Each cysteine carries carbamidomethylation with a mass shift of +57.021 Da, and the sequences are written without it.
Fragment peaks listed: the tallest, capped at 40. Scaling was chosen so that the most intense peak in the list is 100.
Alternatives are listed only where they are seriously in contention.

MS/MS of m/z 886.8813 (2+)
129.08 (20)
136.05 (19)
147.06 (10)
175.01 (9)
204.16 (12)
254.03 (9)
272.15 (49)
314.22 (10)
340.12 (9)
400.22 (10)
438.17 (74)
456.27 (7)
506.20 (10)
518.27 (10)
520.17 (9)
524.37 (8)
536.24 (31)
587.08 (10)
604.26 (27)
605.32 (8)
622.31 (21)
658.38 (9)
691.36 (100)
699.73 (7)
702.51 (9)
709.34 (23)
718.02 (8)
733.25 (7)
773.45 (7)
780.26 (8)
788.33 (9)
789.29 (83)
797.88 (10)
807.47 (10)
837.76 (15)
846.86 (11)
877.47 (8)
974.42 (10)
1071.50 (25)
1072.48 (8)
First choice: NRS[Phospho]PS[Phospho]PPPVYDAQGK, 0.99
Modified residues: phosphorylation on S3 and phosphorylation on S5; Formula: C70H111N21O29P2; Monoisotopic mass: 1771.7332 Da; Error: +8.4 ppm; Share of listed intensity explained: 42%; Bonds covered: 7 of 14; Species: Saccharomyces cerevisiae; Measured neutral mass: 1771.748 Da; Residues whose order the peaks leave open: N1-S3, P4-S5, V9-Q13
Ions assigned: y1 147.06, y2 204.16, y7 780.26, y8 877.47, y9 974.42, y10 1071.50, y10 2+ 536.24, b3 438.17, y1-H2O 129.08, y3-H2O 314.22, b2-NH3 254.03, b3-H3PO4 340.12, b5-H3PO4 604.26, y5 or b4-NH3 518.27, precursor-H3PO4 2+ 837.76, immonium Y 136.05, b5-H3PO4 M+1 605.32, y10 M+1 1072.48

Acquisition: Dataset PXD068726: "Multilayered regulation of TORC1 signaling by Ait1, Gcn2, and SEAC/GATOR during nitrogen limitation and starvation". Biological source: Saccharomyces cerevisiae. The protein sample was treated with trypsin for digestion. Spectra were acquired on Orbitrap Fusion Lumos. The fragment scans are low resolution (about ±0.5 m/z).